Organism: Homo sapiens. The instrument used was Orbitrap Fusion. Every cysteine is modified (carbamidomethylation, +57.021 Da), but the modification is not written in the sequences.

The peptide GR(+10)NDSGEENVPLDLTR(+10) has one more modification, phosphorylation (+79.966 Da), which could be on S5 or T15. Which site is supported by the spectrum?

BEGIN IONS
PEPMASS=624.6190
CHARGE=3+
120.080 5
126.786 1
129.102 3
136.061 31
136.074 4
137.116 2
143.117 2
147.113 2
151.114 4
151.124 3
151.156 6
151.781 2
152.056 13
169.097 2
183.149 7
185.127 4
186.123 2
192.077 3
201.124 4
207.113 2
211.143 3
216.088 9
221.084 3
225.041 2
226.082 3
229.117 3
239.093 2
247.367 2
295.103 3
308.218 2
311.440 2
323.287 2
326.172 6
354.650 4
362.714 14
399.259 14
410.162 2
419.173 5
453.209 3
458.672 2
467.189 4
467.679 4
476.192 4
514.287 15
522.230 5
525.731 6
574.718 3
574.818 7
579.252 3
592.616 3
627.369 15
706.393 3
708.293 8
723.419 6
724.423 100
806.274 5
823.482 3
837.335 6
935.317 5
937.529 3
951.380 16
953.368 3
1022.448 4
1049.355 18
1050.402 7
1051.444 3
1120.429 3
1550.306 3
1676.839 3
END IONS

The modification is on S5: GR(+10)NDS(ph)GEENVPLDLTR(+10). Localization to S5 is in line with y4 at 514.287, y6 at 724.423 and b9 at 1049.355; localization to T15 is not.

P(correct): 99%
Fragment assignments: 185.127 is y1 | 399.259 is y3 | 514.287 is y4 | 627.369 is y5 | 724.423 is y6 | 362.714 is y6 2+ | 823.482 is y7 | 937.529 is y8 | 453.209 is b4 | 806.274 is b7 | 935.317 is b8 | 1049.355 is b9 | 574.718 is b10 2+ | 207.113 is b2-NH3 | 522.230 is b5-H3PO4 | 579.252 is b6-H3PO4 | 708.293 is b7-H3PO4 | 354.650 is b7-H3PO4 2+ | 837.335 is b8-H3PO4 | 419.173 is b8-H3PO4 2+ | 951.380 is b9-H3PO4 | 476.192 is b9-H3PO4 2+ | 525.731 is b10-H3PO4 2+ | 183.149 is PL-CO internal | 201.124 is LD-CO internal | 211.143 is PL internal | 229.117 is LD internal | 326.172 is PLD internal